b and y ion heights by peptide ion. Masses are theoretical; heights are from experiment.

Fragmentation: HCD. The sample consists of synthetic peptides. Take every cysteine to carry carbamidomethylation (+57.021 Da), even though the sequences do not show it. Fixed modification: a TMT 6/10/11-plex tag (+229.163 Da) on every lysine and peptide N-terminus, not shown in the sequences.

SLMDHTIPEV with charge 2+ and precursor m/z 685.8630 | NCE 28
247.13=30 y2
344.18=999 y3
407.21=70 b5^2
457.27=40 y4
457.73=350 b6^2
514.28=190 b7^2
561.33=10 b3
562.80=20 b8^2
627.32=80 b9^2
676.35=110 b4
813.41=60 b5
914.46=190 b6
1027.54=559 b7

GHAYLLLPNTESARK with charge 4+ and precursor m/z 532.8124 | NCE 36
212.63=60 b2^2
248.15=100 b3^2
329.68=350 b4^2
345.73=30 y4^2
376.28=60 y1
377.88=50 y8^3
386.22=290 b5^2
424.25=120 b2
442.76=30 b6^2
460.77=30 y6^2
495.29=220 b3
517.79=80 y7^2
566.32=999 y8^2
622.86=200 y9^2
658.35=140 b4
679.40=150 y10^2
735.95=60 y11^2
771.44=80 b5
884.52=30 b6
1131.63=20 y8

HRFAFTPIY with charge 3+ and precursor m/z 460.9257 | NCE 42
182.08=999 y1
262.17=370 b2^2
335.70=202 b3^2
367.23=146 b1
371.22=763 b4^2
444.76=831 b5^2
495.28=326 b6^2
523.33=79 b2
543.81=45 b7^2
670.40=79 b3
741.44=247 b4
888.50=236 b5
989.55=45 b6

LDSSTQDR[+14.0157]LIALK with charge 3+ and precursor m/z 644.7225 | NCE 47
343.25=400 b1
376.28=999 y1
458.28=909 b2
478.84=270 y6^2
489.36=509 y2
536.36=20 y7^2
545.31=330 b3
560.40=809 y3
573.80=70 b8^2
630.34=30 b9^2
632.35=330 b4
650.91=20 y9^2
673.48=340 y4
686.89=40 b10^2
722.40=40 b11^2
733.39=200 b5
737.94=70 y11^2
786.57=160 y5
795.46=20 y12^2
861.45=100 b6
976.48=300 b7
1372.76=20 b10

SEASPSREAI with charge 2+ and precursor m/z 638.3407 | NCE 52
132.10=230 y1
203.14=80 y2
317.20=410 b1
446.24=999 b2
472.75=30 b7^2
488.28=60 y4
517.28=889 b3
575.31=50 y5
604.31=869 b4
672.37=80 y6
701.37=20 b5
759.40=40 y7
788.40=70 b6
830.44=70 y8
959.48=10 y9

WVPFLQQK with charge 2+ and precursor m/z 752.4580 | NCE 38
376.28=200 y1
416.25=999 b1
495.30=50 y6^2
504.33=180 y2
515.32=589 b2
544.84=20 y7^2
632.39=120 y3
745.48=80 y4
759.44=40 b4
872.52=30 b5
892.55=30 y5
989.60=450 y6
1000.58=20 b6
1088.67=70 y7
1128.64=10 b7

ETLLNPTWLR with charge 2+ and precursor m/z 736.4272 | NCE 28
175.12=959 y1
288.20=230 y2
359.21=849 b1
460.26=430 b2
573.34=420 b3
672.38=789 y5
686.43=549 b4
786.43=250 y6
800.47=999 b5
899.51=290 y7
998.57=420 b7
1012.59=410 y8
1113.64=859 y9
1184.65=390 b8
1297.74=330 b9

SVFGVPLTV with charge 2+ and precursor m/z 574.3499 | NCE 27
118.09=10 y1
219.13=260 y2
416.27=20 b2
429.27=310 y4
563.34=10 b3
620.36=110 b4
719.43=999 b5
929.57=200 b7
1030.61=10 b8

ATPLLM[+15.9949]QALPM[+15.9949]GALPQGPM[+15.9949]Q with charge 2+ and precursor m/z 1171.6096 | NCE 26
294.11=20 y2
301.21=10 b1
391.16=140 y3
402.26=30 b2
448.19=240 y4
576.24=20 y5
612.39=20 b4
673.30=999 y6
725.48=30 b5
786.38=80 y7
872.51=30 b6
914.44=10 y9
1000.57=30 b7
1071.61=110 b8
1158.53=210 y11
1184.69=490 b9
1271.61=10 y12
1428.78=20 b11
1556.84=60 b13
1669.92=210 b14
1895.03=10 b16

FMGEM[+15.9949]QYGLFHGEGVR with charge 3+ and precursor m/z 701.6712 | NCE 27
175.12=375 y1
327.67=749 y6^2
331.21=375 y3
401.20=500 y7^2
457.75=250 y8^2
486.26=375 y9^2
508.28=250 b2
517.27=999 y5
567.79=375 y10^2
654.33=999 y6
694.34=749 b4
705.34=125 y12^2
793.87=250 b11^2
801.40=749 y7
841.38=375 b5
914.48=250 y8
969.44=375 b6
971.51=874 y9
1134.57=250 y10
1189.52=125 b8

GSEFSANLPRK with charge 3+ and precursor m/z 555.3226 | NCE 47
287.19=170 b1
315.22=120 y3^2
371.76=60 y4^2
374.22=230 b2
376.28=859 y1
428.78=20 y5^2
464.30=20 y6^2
503.27=999 b3
507.82=40 y7^2
581.35=50 y8^2
629.43=90 y3
644.85=20 b10^2
645.87=20 y9^2
650.33=440 b4
689.39=30 y10^2
737.37=470 b5
742.51=30 y4
808.40=260 b6
856.56=30 y5
922.45=310 b7
927.59=40 y6
1014.63=60 y7
1035.53=30 b8
1161.69=30 y8

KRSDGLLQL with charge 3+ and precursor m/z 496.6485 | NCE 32
132.10=170 y1
260.16=60 y2
373.24=20 y3
473.30=190 b4^2
501.81=110 b5^2
558.35=679 b6^2
614.89=999 b7^2
678.92=390 b8^2

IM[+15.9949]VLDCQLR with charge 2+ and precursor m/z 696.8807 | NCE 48
175.12=859 y1
288.20=140 y2
343.25=539 b1
416.26=110 y3
490.29=150 b2
576.29=999 y4
589.36=110 b3
691.32=60 y5
804.40=50 y6
817.47=40 b5
903.47=60 y7

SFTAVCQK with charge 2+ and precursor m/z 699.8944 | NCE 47
317.20=969 b1
376.28=639 y1
464.27=609 b2
504.33=170 y2
565.32=999 b3
636.36=729 b4
664.36=360 y3
735.42=270 b5
763.43=110 y4
834.47=80 y5